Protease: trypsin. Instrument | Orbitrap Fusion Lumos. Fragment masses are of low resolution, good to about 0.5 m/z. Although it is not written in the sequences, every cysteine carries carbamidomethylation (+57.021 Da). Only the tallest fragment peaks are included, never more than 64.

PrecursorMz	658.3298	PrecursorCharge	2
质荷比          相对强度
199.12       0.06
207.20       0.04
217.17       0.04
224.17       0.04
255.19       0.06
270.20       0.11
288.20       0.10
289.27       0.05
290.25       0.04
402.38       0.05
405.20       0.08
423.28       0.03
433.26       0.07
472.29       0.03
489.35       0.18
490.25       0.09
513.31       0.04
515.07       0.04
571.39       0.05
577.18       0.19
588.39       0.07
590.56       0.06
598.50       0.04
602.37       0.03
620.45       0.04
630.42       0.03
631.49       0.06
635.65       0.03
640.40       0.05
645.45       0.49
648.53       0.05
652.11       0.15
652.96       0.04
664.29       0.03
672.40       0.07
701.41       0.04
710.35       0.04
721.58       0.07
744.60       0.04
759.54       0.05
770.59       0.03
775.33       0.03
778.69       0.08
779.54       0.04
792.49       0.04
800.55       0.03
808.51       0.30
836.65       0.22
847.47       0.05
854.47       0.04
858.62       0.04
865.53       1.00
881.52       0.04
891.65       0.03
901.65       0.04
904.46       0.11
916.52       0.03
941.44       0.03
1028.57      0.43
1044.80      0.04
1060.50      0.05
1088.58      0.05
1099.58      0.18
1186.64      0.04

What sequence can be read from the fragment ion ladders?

With a charge of 2+, the precursor at m/z 658.3298 amounts to 1314.645 Da as a neutral molecule.

y series (read from the C-terminus; start 19.018, water plus a proton):
y ion 289.27: +270.25 = a gap that fits N + R (order open)
y ion 402.38: +113.11 = L/I
y ion 489.35: +86.97 = S
y ion 588.39: +99.04 = V
y ion 645.45: +57.06 = G
y ion 808.51: +163.06 = Y
y ion 865.53: +57.02 = G
y ion 1028.57: +163.04 = Y
y ion 1099.58: +71.01 = A
y ion 1186.64: +87.06 = S
Last y ion to MH+: 129.01 = E

Here is the b series, read from the N-terminus and starting from a proton (1.007):
b2 217.17: +216.16 = a gap that fits D + T, or E + S (order open)
b3 288.20: +71.03 = A

Result: ESAYGYGVSL[gap 270.25], incomplete where a mass is shown. L stands for leucine or isoleucine, which have the same mass.

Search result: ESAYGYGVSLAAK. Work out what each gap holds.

270.25 = AAK (calculated 270.169)
Whole peptide: calculated 1314.646 Da, measured 1314.645.

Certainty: almost certain
What each peak is: b2-H2O (199.12), b2 (217.17), b3-H2O (270.20), b3 (288.20), y3 (289.27), y4 (402.38), y8(2+) (405.20), a4 (423.28), y5-NH3 (472.29), y5 (489.35), y6-NH3 (571.39), y6 (588.39), y7 (645.45), b7-H2O (710.35), y8 (808.51), y9-H2O (847.47), y9 (865.53), y10 (1028.57), y11 (1099.58), y12 (1186.64)